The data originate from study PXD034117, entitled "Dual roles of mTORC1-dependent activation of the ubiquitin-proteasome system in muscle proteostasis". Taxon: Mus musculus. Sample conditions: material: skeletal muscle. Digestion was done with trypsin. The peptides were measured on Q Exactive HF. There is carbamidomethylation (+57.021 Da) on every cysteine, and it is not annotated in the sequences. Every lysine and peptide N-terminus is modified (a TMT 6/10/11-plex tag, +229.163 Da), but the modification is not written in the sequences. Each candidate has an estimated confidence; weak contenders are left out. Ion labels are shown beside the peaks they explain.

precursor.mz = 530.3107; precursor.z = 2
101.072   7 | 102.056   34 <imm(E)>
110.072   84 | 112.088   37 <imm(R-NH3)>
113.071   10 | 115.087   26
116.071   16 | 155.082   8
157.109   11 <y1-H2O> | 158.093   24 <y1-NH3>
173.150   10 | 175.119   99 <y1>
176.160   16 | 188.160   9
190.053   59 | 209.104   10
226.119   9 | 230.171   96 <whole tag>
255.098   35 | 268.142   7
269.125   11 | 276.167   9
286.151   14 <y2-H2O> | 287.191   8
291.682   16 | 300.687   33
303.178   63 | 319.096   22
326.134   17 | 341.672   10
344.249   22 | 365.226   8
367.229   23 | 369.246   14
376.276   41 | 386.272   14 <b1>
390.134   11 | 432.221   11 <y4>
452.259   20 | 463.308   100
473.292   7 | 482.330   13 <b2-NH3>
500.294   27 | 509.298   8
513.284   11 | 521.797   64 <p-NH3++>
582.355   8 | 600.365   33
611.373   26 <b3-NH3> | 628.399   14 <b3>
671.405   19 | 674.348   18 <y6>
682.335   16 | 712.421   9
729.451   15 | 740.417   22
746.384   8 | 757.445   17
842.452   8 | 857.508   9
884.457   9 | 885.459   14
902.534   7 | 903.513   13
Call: RLEAGER
Posterior probability: 75%
Neutral mass: 1058.607 Da